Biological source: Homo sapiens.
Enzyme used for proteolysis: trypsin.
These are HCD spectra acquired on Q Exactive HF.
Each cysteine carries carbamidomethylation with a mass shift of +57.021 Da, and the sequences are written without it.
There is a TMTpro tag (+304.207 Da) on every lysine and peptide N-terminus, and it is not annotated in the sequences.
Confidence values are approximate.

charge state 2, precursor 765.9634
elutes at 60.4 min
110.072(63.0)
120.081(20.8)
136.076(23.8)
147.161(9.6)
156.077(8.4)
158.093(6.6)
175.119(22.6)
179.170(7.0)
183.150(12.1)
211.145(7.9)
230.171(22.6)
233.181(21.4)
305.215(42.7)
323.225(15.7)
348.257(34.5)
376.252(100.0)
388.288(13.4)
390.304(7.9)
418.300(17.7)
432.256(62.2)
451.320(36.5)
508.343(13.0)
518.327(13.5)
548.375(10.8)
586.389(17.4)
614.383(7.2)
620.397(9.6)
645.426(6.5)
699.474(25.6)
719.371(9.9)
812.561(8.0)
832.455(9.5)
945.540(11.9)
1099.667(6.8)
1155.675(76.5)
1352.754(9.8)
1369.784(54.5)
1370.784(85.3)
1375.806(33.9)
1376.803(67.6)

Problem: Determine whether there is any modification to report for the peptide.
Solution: Nope.

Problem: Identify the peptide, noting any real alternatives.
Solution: {"APILIATDVASR": "99%"}

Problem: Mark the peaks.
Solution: y1-NH3 = 158.093; y1 = 175.119; intact tag = 305.215; a1 = 348.257; b1 = 376.252; y4 = 432.256; b3 = 586.389; b4 = 699.474; y7 = 719.371; b5 = 812.561; y8 = 832.455; y9 = 945.540; b8 = 1099.667; y11 = 1155.675

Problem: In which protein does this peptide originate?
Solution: Probable ATP-dependent RNA helicase DDX5 (DDX5, P17844), residues 392 to 403 (shared; other genes: 1).

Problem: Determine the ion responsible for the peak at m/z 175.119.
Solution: Peak m/z 175.119 -> y1: the last residue (R), charge 1+.

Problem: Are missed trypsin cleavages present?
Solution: Count: 0.